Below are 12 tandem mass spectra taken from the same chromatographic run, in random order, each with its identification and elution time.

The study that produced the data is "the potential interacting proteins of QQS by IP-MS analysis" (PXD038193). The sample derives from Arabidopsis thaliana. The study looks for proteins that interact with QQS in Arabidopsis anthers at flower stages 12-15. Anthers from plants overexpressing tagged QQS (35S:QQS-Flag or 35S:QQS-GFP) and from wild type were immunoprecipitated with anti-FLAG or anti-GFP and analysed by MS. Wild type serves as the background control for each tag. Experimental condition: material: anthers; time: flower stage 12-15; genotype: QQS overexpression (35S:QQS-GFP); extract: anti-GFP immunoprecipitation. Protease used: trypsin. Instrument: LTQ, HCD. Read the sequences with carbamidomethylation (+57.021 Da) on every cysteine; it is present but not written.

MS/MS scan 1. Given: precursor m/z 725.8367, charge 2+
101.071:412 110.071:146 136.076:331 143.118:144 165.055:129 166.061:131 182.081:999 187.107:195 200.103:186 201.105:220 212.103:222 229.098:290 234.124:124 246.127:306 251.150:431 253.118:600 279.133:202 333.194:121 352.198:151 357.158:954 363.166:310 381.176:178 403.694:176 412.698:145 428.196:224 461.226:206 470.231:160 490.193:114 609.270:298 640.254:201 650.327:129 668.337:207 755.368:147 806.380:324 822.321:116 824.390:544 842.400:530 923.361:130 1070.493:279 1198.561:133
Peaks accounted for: y1 +Y (182.081); y2 +A (253.118); y3 +Q (381.176); y5 +PM (609.270); b2 +IH (251.150); b3 +T (352.198); b6 +TSQ (668.337); b7 +S (755.368); b8 +S (842.400); b9(2+) +P (470.231); b10 +M (1070.493); b11 +Q (1198.561); y3-H2O (363.166); b6-H2O (650.327); b8-H2O (824.390); b8-H2O(2+) (412.698); b9-H2O(2+) (461.226); internal QA (200.103); internal PM-CO (201.105); internal PM (229.098); internal PMQ (357.158); internal PMQA (428.196); imm(Q) (101.071); imm(H) (110.071); imm(Y) (136.076)
Call: IHTTSQSSPMQAY
Match probability: 0.99
Competing matches: none
Elution time: 17.7 minutes

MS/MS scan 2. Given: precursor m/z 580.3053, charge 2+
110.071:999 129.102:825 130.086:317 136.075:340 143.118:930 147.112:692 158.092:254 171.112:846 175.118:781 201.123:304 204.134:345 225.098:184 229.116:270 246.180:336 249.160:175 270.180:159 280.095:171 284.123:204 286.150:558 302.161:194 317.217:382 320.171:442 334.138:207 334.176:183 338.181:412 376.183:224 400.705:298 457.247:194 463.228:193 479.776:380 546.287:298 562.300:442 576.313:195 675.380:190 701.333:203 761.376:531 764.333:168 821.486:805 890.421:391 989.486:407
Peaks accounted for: y1 +K (147.112); y3 +ND (376.183); y5 +GL (546.287); y7 +SQ (761.376); y8 +E (890.421); y9 +V (989.486); b2 +AV (171.112); b3 +V (270.180); y1-H2O (129.102); y1-NH3 (130.086); a2 (143.118)
Call: AVVESQGLNDK
Match probability: 0.90
Competing matches: none
Elution time: 11.0 minutes

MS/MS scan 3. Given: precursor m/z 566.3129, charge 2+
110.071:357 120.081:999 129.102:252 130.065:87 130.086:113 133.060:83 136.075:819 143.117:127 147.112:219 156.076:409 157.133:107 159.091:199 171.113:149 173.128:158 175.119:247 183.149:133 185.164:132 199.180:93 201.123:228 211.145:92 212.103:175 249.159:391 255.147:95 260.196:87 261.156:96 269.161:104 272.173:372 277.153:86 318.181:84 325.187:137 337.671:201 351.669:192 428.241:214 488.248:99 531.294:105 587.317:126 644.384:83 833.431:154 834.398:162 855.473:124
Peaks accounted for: y1 +H (156.076); y2 +I (269.161); y4 +YV (531.294); y5 +L (644.384); y7 +PN (855.473); y7(2+) (428.241); b2 +IY (277.153); b4 +PN (488.248); a2 (249.159); internal PNL (325.187); internal PNLYV (587.317); imm(H) (110.071); imm(Y) (136.075)
Call: IYPNLYVIH
Match probability: 0.98
Competing matches: none
Elution time: 42.0 minutes

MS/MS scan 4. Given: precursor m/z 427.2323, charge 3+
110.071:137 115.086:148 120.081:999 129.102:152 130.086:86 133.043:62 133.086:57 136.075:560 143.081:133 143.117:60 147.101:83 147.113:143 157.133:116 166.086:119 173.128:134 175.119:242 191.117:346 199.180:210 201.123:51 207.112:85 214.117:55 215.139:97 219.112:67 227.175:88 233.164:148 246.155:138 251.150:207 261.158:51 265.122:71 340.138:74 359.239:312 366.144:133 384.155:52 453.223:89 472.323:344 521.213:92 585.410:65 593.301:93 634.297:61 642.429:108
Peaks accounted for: y1 +R (175.119); y2 +A (246.155); y3 +L (359.239); y4 +L (472.323); y5 +L (585.410); y6 +G (642.429); b2 +AA (143.081); b3 +A (214.117); a2 (115.086); imm(C(cam)) (133.043); imm(Y) (136.075)
Call: AAAYCTGLLLAR
Match probability: 0.99
Competing matches: none
Elution time: 37.9 minutes

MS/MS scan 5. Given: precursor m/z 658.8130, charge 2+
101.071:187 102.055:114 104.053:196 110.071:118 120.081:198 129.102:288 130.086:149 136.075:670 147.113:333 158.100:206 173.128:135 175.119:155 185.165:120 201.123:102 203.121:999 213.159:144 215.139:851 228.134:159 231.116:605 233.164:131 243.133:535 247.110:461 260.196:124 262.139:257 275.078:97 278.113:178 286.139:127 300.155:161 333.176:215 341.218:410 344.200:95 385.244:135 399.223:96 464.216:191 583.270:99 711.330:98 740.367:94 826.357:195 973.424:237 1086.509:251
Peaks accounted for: y1 +K (147.113); y2 +D (262.139); y5 +GTY (583.270); y6 +Q (711.330); y7 +D (826.357); y8 +F (973.424); y9 +L (1086.509); b2 +MV (231.116); b3 +L (344.200); y1-H2O (129.102); y1-NH3 (130.086); a2 (203.121); internal VL-CO (185.165); internal VL (213.159); imm(Q) (101.071); imm(M) (104.053); imm(F) (120.081); imm(Y) (136.075)
Call: MVLFDQGTYDK
Match probability: 0.99
Competing matches: none
Elution time: 34.3 minutes

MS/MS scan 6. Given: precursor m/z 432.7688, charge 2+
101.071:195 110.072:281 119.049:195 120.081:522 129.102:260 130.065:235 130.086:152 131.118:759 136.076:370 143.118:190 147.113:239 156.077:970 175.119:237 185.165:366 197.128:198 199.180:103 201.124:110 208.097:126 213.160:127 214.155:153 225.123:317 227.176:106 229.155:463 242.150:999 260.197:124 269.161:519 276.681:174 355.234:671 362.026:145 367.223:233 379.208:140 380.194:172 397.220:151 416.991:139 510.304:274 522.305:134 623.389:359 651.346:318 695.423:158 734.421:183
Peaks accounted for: y1 +H (156.077); y2 +I (269.161); y3 +Q (397.220); y4 +L (510.304); y5 +I (623.389); b2 +LQ (242.150); b3 +I (355.234); y3-H2O (379.208); y3-NH3 (380.194); y6-NH3 (734.421); b2-NH3 (225.123); a2 (214.155); internal IL-CO (199.180); internal IL (227.176); imm(Q) (101.071); imm(H) (110.072)
Call: LQILQIH
Match probability: 0.99
Competing matches: none
Elution time: 35.0 minutes

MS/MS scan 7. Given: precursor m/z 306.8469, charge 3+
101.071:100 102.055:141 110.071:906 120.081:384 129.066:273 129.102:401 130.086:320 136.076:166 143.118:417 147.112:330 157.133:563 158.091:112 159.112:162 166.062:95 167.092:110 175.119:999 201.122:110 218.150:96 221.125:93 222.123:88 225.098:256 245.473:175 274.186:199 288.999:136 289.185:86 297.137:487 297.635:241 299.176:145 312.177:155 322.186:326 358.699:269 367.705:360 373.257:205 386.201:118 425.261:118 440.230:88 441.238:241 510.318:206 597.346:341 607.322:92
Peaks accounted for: y1 +R (175.119); y2 +V (274.186); y3 +V (373.257); y4 +H (510.318); y5 +S (597.346); y5(2+) (299.176); y6(2+) +H (367.705); y6(3+) (245.473); b3 +AIH (322.186); y1-NH3 (158.091); y6-H2O(2+) (358.699); a2 (157.133); internal HS (225.098); imm(H) (110.071)
Call: AIHSHVVR
Match probability: 0.99
Competing matches: none
Elution time: 5.5 minutes

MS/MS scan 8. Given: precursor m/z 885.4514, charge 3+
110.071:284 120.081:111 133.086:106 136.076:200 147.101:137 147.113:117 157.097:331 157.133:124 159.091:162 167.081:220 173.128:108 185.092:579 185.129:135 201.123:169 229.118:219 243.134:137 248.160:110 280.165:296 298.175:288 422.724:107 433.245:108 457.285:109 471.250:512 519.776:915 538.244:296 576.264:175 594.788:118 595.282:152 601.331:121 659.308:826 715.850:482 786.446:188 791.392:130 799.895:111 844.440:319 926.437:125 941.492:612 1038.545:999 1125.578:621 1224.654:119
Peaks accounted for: y1 +K (147.113); y2 +T (248.160); y8 (844.440); y8(2+) (422.724); y9 +P (941.492); y9(2+) (471.250); y10 +P (1038.545); y10(2+) (519.776); y11 +S (1125.578); y12 +V (1224.654); b2 +PS (185.092); b3 +L (298.175); b5 +YD (576.264); b9(2+) (538.244); b10(2+) +I (594.788); b11(2+) +E (659.308); b12(2+) +L (715.850); b2-H2O (167.081); b3-H2O (280.165); b14-H2O(2+) (799.895); a2 (157.097); internal SL-CO (173.128); internal SL (201.123); internal EV (229.118); internal IE (243.134); imm(H) (110.071); imm(Y) (136.076)
Call: PSLYDAYQHIELVSPPPAEAEVTK
Match probability: 0.99
Competing matches: none
Elution time: 50.3 minutes

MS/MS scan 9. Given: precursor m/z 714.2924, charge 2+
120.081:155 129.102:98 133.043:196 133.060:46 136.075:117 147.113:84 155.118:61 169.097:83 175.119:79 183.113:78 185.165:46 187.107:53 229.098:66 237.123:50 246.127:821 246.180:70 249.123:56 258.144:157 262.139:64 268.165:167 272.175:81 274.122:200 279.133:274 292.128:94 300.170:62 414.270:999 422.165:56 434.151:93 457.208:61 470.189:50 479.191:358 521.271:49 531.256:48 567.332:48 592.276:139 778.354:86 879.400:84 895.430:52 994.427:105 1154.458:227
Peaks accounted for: y1 +K (147.113); y2 +D (262.139); y3 +C (422.165); y4 +G (479.191); y5 +I (592.276); y6 +W (778.354); y7 +T (879.400); y8 +D (994.427); y9 +C (1154.458); b2 +CL (274.122); b3 +C (434.151); y1-H2O (129.102); a1 (133.043); a2 (246.127); internal WI-CO (272.175); internal WI (300.170)
Call: CLCDTWIGCDK
Match probability: 0.99
Competing matches: none
Elution time: 30.5 minutes

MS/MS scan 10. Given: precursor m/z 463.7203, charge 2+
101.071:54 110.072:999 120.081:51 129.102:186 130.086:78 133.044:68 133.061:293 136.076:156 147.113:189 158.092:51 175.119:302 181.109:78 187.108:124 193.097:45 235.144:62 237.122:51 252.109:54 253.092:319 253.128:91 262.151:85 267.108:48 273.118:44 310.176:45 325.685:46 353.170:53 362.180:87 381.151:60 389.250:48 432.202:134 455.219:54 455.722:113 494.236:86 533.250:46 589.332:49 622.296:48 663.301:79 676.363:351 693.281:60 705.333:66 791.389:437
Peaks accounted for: y1 +N (133.061); b2 +HN (252.109); b3 +E (381.151); b4 +I (494.236); b5 +Q (622.296); b6-H2O (705.333); b6-H2O(2+) (353.170); imm(Q) (101.071); imm(H) (110.072)
Call: HNEIQTAN
Match probability: 0.99
Competing matches: none
Elution time: 6.7 minutes

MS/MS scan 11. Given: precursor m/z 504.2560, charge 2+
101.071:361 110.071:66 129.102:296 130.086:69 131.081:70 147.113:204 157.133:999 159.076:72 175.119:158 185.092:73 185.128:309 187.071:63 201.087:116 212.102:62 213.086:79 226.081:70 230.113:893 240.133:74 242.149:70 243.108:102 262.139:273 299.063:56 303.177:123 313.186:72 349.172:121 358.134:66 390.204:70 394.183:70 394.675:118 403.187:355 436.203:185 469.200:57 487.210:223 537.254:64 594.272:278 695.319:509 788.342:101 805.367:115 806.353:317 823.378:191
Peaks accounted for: y1 +K (147.113); y2 +D (262.139); y3 +S (349.172); y4 +S (436.203); y5 +T (537.254); y6 +G (594.272); y7 +T (695.319); y8 +Q (823.378); b2 +AL (185.128); b3 +Q (313.186); y1-H2O (129.102); y1-NH3 (130.086); y8-H2O (805.367); y8-NH3 (806.353); y8-H2O(2+) (403.187); a2 (157.133); internal TG-CO (131.081); internal TG (159.076); internal QT-H2O (212.102); internal QT (230.113); internal LQ (242.149); imm(Q) (101.071)
Call: ALQTGTSSDK
Match probability: 0.99
Competing matches: none
Elution time: 6.4 minutes

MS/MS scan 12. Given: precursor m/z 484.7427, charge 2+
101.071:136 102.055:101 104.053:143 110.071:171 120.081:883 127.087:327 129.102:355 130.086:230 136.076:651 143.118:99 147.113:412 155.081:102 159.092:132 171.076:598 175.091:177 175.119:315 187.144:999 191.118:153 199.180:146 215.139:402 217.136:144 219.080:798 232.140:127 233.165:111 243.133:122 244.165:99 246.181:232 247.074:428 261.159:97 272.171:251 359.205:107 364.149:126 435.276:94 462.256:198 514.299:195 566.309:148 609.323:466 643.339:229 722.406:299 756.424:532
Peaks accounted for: y1 +K (147.113); y2 +V (246.181); y4 +SE (462.256); y5 +F (609.323); y6 +I (722.406); b2 +DM (247.074); y1-H2O (129.102); y1-NH3 (130.086); a2 (219.080); internal FSE (364.149); imm(E) (102.055); imm(M) (104.053); imm(F) (120.081)
Call: DMIFSEVK
Match probability: 0.99
Competing matches: none
Elution time: 32.2 minutes